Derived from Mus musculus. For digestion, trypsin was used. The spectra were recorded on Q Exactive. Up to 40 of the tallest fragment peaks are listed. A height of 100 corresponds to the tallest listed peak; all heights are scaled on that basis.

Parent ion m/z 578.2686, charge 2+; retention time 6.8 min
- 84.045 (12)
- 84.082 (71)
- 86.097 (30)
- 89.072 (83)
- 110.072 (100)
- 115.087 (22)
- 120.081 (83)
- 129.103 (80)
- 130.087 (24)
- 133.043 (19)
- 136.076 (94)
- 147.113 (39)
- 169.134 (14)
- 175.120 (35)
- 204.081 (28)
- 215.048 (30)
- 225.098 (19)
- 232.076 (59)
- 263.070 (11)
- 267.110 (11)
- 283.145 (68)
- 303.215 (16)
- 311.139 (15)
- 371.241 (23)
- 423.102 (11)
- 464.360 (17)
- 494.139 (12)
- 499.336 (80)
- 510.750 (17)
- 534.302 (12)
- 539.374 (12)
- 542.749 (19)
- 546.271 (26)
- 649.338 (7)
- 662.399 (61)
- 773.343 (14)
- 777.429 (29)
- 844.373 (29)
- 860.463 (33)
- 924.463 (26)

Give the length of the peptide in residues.
Residue count: 9.

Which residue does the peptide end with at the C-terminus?
K, that is, lysine.

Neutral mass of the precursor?
Subtract 1.00728 from the m/z and multiply the result by 2: 1154.523 Da.

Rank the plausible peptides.
AC(cam)M(ox)DYPVRK (confidence 99%)

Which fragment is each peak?
imm K-NH3 84.082
y1-H2O 129.103
y1-NH3 130.087
imm C(cam) 133.043
imm Y 136.076
y1 147.113
a2 204.081
b2 232.076
y2 303.215
C(cam)M(ox)D internal 423.102
b4 494.139
y4 499.336
y8-CH4SO^2 510.750
y8^2 542.749
precursor-CH4SO^2 546.271
y5 662.399
y6 777.429
y7-CH4SO 860.463
y7 924.463